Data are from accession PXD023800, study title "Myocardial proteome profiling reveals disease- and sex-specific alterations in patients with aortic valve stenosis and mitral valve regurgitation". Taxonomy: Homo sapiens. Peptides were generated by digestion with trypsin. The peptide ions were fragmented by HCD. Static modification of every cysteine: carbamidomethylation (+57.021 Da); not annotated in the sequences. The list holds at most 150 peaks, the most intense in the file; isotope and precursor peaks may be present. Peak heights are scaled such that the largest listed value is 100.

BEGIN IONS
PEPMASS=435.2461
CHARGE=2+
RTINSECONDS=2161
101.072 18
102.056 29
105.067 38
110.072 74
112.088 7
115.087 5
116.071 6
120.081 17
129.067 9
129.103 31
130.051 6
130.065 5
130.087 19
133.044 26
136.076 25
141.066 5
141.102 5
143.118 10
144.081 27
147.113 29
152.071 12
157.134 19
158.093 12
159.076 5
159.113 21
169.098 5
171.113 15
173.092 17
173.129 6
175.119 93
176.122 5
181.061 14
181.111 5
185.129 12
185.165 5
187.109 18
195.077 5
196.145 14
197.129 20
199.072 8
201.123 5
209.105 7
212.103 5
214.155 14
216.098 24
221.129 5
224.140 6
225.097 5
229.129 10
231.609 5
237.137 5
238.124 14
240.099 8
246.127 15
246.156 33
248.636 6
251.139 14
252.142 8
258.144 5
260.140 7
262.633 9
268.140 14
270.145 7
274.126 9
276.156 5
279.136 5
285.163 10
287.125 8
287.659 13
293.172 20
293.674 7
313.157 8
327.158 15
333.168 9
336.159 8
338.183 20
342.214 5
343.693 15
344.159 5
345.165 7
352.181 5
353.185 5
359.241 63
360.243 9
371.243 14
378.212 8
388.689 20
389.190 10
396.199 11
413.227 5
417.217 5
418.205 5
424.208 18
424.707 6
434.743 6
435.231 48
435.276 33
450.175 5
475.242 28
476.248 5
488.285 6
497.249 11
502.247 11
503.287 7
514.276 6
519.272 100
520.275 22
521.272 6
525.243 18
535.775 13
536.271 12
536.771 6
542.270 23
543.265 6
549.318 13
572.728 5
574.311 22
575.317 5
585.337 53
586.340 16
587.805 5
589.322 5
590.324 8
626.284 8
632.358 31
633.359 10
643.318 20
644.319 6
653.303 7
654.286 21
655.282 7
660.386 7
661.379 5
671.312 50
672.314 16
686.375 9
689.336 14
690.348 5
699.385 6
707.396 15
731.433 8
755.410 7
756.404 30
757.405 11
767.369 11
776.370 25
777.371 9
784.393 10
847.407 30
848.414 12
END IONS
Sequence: LGNPEIAR [99%]
Chemical formula: C37H64N12O12
Error: +1.1 ppm
Explained intensity: 20%
From protein: Cyclin-dependent kinase 4 inhibitor C (CDKN2C, P42773)
Residues: 47-54
Species: Homo sapiens
Observed mass: 868.478 Da
Marked peaks: 175.119 is y1; 359.241 is y3; 585.337 is y5; 246.156 is y2; 756.404 is y7; 102.056 is imm. E; 293.172 is y5++; 586.340 is y5 isotope; 171.113 is b2; 158.093 is y1-NH3; 757.405 is y7 isotope; 143.118 is a2; 229.129 is y2-NH3; 360.243 is y3 isotope; 112.088 is imm. R-NH3; 293.674 is y5++ isotope; 699.385 is y6; 488.285 is y4; 176.122 is y1 isotope; 342.214 is y3-NH3
Another precursor seems to contribute: SQQLASDVHYR [z=3] - 216.098 is b2; 338.183 is y2; 344.159 is b3; 475.242 is y3; 574.311 is y4; 689.336 is y5; 776.370 is y6; 847.407 is y7